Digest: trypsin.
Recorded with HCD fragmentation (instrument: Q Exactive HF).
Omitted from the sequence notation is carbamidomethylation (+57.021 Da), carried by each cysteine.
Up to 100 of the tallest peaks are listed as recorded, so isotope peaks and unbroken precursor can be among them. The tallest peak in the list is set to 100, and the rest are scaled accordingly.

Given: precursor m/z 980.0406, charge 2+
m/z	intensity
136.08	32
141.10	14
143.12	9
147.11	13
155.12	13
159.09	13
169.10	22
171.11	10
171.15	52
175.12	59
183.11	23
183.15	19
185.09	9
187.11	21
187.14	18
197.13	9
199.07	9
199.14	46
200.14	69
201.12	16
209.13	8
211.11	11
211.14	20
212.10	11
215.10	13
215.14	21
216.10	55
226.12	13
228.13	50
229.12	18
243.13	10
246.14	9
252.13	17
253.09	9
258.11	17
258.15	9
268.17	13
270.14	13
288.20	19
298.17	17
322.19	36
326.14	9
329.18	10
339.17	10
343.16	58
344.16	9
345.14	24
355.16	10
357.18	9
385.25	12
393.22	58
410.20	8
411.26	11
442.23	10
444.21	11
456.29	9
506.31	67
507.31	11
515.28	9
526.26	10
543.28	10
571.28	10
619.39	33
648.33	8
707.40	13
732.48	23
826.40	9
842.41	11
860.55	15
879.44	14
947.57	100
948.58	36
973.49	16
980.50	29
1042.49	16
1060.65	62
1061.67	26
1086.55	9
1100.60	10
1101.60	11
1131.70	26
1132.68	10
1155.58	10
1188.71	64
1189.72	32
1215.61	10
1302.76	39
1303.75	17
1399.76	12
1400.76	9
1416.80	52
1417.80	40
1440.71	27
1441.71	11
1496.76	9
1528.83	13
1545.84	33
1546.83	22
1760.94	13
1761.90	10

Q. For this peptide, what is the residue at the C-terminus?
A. It is arginine (R).

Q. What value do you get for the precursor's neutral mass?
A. In daltons, 1958.067, from (m/z − 1.00728) × 2.

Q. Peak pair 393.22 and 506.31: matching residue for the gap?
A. The spacing comes out at 113.09. That corresponds to leucine or isoleucine (L/I), residue mass 113.08.

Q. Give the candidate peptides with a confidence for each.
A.
  VVSQENNGAISQLILAFR (confidence 99%)

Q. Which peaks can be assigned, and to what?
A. 947.57: y8, 506.31: y4, 1188.71: y11, 1060.65: y9, 175.12: y1, 393.22: y3, 216.10: int(SQ), 1416.80: y13, 171.15: a2, 199.14: b2, 1417.80: y13 13C, 1302.76: y12, 322.19: y2, 948.58: y8 13C, 1545.84: y14, 619.39: y5, 1189.72: y11 13C, 1131.70: y10, 1061.67: y9 13C, 345.14: int(SQE), 183.11: int(IS-H2O), 732.48: y6, 169.10: int(VS-H2O), 187.11: int(VS), 1303.75: y12 13C, 258.11: int(QE), 201.12: int(IS), 860.55: y7, 1528.83: y14-NH3, 1760.94: y16, 268.17: b3-H2O, 1399.76: y13-NH3, 507.31: y4 13C, 444.21: int(VSQE), 526.26: b5-NH3, 329.18: int(ISQ), 543.28: b5, 1400.76: y13-NH3 13C, 515.28: a5